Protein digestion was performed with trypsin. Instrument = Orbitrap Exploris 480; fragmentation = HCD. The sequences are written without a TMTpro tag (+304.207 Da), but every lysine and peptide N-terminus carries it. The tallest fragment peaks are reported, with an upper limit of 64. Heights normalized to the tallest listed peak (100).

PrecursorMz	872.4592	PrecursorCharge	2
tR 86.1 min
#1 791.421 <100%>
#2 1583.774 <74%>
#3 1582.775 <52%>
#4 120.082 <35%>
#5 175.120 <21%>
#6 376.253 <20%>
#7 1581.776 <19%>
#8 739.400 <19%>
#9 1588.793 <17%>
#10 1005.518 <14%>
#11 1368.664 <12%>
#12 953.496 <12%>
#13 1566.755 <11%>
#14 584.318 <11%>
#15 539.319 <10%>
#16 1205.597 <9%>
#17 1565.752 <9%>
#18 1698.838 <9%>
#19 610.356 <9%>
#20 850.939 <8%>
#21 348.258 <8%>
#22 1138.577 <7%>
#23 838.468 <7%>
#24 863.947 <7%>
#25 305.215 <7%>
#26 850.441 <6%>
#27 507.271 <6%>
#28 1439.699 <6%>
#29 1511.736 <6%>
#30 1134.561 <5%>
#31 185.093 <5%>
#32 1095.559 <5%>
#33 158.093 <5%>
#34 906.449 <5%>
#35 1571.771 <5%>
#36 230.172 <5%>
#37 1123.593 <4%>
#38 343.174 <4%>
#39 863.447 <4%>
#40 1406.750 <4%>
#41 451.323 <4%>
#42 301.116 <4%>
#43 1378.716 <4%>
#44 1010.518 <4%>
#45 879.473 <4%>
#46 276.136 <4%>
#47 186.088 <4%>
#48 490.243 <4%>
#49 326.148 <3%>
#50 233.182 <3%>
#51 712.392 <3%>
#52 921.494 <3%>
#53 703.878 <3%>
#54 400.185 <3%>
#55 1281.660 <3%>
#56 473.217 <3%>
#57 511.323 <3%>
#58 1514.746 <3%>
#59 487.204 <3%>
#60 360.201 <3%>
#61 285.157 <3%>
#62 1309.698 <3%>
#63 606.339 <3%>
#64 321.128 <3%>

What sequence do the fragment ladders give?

The neutral mass calculated from the precursor m/z 872.4592 and charge 2+ is 1742.904 Da.

y series, read from the C-terminus, beginning at water plus a proton (19.018):
y1 175.120: +156.102 = R
y3 360.201: +185.081 = perhaps A + N, or G + Q (order unknown)
y4 507.271: +147.070 = F
y5 606.339: +99.068 = V
y7 791.421: +185.082 = perhaps A + N, or G + Q (order unknown)
y8 906.449: +115.028 = D
y9 1005.518: +99.069 = V
y10 1134.561: +129.043 = E
y11 1205.597: +71.036 = A
y12 1368.664: +163.067 = Y
Remaining mass between the last y ion and MH+: 375.25 = A with the terminal +304.21

b ions: N-terminus first, starting mass one proton (1.007):
b1 376.253: +375.246 = A with the terminal +304.21
b2 539.319: +163.066 = Y
b3 610.356: +71.037 = A
b4 739.400: +129.044 = E
b5 838.468: +99.068 = V
b6 953.496: +115.028 = D
b7 1010.518: +57.022 = G
b8 1138.577: +128.059 = Q

Reading, N- to C-terminus: AYAEVDGQVF<gap 185.081>R (unresolved stretches are given as masses).

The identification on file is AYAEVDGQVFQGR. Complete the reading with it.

QG accounts for the 185.081 gap (calc. 185.080).
The peptide's calculated mass is 1742.891 Da.

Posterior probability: 0.99
Assigned peaks: y1 = 175.120 | y3 = 360.201 | y4 = 507.271 | y5 = 606.339 | y7 = 791.421 | y8 = 906.449 | y9 = 1005.518 | y10 = 1134.561 | y11 = 1205.597 | y12 = 1368.664 | b1 = 376.253 | b2 = 539.319 | b3 = 610.356 | b4 = 739.400 | b5 = 838.468 | b6 = 953.496 | b7 = 1010.518 | b8 = 1138.577 | y1-NH3 = 158.093 | y3-NH3 = 343.174 | y4-NH3 = 490.243 | a1 = 348.258 | a2 = 511.323 | prec-H2O²⁺ = 863.447 | prec-NH3²⁺ = 863.947 | internal GQ = 186.088 | internal FQ = 276.136 | internal GQV = 285.157 | internal DGQ = 301.116 | internal VDGQ = 400.185 | immonium F = 120.082 | whole tag = 305.215